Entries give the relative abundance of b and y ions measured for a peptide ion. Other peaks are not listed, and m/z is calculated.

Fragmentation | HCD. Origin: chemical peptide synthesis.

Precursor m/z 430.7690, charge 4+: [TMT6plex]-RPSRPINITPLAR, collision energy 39
MZ 175.12 I 33 assignment y1
MZ 193.64 I 9 assignment b1++
MZ 228.65 I 11 assignment y4++
MZ 242.82 I 1 assignment b4+++
MZ 246.16 I 11 assignment y2
MZ 275.17 I 2 assignment b5+++
MZ 312.87 I 2 assignment b6+++
MZ 350.88 I 39 assignment b7+++
MZ 359.24 I 18 assignment y3
MZ 363.73 I 4 assignment b4++
MZ 386.27 I 4 assignment b1
MZ 388.58 I 10 assignment b8+++
MZ 412.26 I 6 assignment b5++
MZ 422.26 I 19 assignment b9+++
MZ 454.61 I 5 assignment b10+++
MZ 456.29 I 100 assignment y4
MZ 468.80 I 5 assignment b6++
MZ 492.31 I 2 assignment b11+++
MZ 525.82 I 43 assignment b7++
MZ 557.34 I 11 assignment y5
MZ 582.36 I 4 assignment b8++
MZ 632.89 I 5 assignment b9++
MZ 667.90 I 4 assignment y12++
MZ 670.42 I 3 assignment y6
MZ 784.47 I 2 assignment y7
MZ 994.60 I 1 assignment y9

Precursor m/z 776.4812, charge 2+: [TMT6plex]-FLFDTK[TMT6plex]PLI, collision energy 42
MZ 245.19 I 6 assignment y2
MZ 342.24 I 11 assignment y3
MZ 350.25 I 5 assignment y4++
MZ 377.24 I 100 assignment b1
MZ 490.32 I 53 assignment b2
MZ 605.87 I 25 assignment b6++
MZ 637.39 I 20 assignment b3
MZ 654.39 I 6 assignment b7++
MZ 699.50 I 13 assignment y4
MZ 710.93 I 5 assignment b8++
MZ 752.42 I 75 assignment b4
MZ 800.54 I 18 assignment y5
MZ 853.47 I 14 assignment b5
MZ 915.57 I 4 assignment y6
MZ 1062.64 I 6 assignment y7
MZ 1175.72 I 3 assignment y8
MZ 1210.72 I 1 assignment b6

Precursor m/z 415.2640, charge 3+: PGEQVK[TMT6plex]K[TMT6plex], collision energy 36
MZ 155.08 I 19 assignment b2
MZ 284.12 I 9 assignment b3
MZ 367.27 I 24 assignment y2++
MZ 376.28 I 18 assignment y1
MZ 412.18 I 5 assignment b4
MZ 416.80 I 24 assignment y3++
MZ 480.83 I 26 assignment y4++
MZ 545.36 I 21 assignment y5++
MZ 573.87 I 100 assignment y6++
MZ 733.53 I 3 assignment y2

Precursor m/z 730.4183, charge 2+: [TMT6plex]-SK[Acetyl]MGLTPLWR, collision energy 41
MZ 175.12 I 100 assignment y1
MZ 317.20 I 37 assignment b1
MZ 361.20 I 15 assignment y2
MZ 445.25 I 10 assignment b6++
MZ 474.28 I 4 assignment y3
MZ 487.31 I 59 assignment b2
MZ 571.34 I 27 assignment y4
MZ 618.35 I 27 assignment b3
MZ 672.38 I 7 assignment y5
MZ 675.37 I 55 assignment b4
MZ 788.45 I 32 assignment b5
MZ 842.49 I 12 assignment y7
MZ 889.50 I 32 assignment b6
MZ 973.53 I 8 assignment y8
MZ 1285.72 I 7 assignment b9